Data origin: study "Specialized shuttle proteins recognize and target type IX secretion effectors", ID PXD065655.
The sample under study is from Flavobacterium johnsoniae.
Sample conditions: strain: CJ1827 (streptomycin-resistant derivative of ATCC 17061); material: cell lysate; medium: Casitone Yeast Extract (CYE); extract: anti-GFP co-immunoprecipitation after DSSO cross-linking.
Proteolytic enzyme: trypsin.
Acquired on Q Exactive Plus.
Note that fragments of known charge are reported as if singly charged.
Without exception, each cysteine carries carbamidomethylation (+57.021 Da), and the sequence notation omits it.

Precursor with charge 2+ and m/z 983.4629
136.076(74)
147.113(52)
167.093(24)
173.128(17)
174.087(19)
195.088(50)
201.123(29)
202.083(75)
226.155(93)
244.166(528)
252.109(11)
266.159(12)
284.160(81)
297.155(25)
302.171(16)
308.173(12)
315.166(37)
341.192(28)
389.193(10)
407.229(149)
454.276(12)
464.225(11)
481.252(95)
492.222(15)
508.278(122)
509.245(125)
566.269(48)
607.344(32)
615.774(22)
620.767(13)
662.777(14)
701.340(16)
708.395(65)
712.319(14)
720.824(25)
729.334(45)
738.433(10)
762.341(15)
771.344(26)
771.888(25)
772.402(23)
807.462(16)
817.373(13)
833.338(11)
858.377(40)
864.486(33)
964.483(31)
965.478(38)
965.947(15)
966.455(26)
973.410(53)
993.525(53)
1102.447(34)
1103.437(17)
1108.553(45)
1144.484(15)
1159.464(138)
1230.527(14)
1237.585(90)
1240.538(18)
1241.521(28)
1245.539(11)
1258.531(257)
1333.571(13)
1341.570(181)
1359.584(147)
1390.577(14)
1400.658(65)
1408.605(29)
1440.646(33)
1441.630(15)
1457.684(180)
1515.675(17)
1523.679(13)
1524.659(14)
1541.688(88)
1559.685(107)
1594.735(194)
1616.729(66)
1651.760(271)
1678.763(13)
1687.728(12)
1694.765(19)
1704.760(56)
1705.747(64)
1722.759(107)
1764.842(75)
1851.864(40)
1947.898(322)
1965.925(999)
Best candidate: NSIGHGYEDEGVTVTYPK
Estimated probability: 0.99
Not ruled out: none close
Molecular formula: C86H128N22O31
Monoisotopic mass: 1964.9116 Da
Matched intensity: 86%
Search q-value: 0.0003
Source protein: Peptidase family M1 (SAMN05444388_101750, A0A1M5H924)
Location: 252-269
Species: Flavobacterium johnsoniae
Precursor neutral mass: 1964.911 Da
Fragment matches: 136.08 [imm Y]; 147.11 [y1]; 167.09 [int(GH-CO)]; 173.13 [int(SI-CO)]; 174.09 [a2]; 195.09 [int(GH)]; 201.12 [int(SI)]; 202.08 [b2]; 226.16 [y2-H2O]; 244.17 [y2]; 252.11 [int(GHG)]; 284.16 [int(TVT-H2O)]; 297.16 [b3-H2O]; 302.17 [int(TVT)]; 308.17 [int(IGH)]; 315.17 [b3]; 407.23 [y3]; 481.25 [a5]; 492.22 [b5-NH3]; 508.28 [y4]; 509.25 [b5]; 566.27 [b6]; 607.34 [y5]; 620.77 [b12-H2O 2+]; 701.34 [a7]; 708.40 [y6]; 720.82 [b14-H2O 2+]; 729.33 [b7]; 771.34 [b15-H2O 2+]; 807.46 [y7]; 817.37 [y15-H2O 2+]; 858.38 [b8]; 864.49 [y8]; 973.41 [b9]; 993.53 [y9]; 1102.45 [b10]; 1108.55 [y10]; 1159.46 [b11]; 1237.59 [y11]; 1240.54 [b12-H2O]; 1241.52 [b12-NH3]; 1258.53 [b12]; 1341.57 [b13-H2O]; 1359.58 [b13]; 1400.66 [y12]; 1440.65 [b14-H2O]; 1441.63 [b14-NH3]; 1457.68 [y13]; 1541.69 [b15-H2O]; 1559.69 [b15]; 1594.74 [y14]; 1651.76 [y15]; 1694.77 [a16]; 1704.76 [b16-H2O]; 1705.75 [b16-NH3]; 1722.76 [b16]; 1764.84 [y16]; 1851.86 [y17]; 1965.93 [precursor]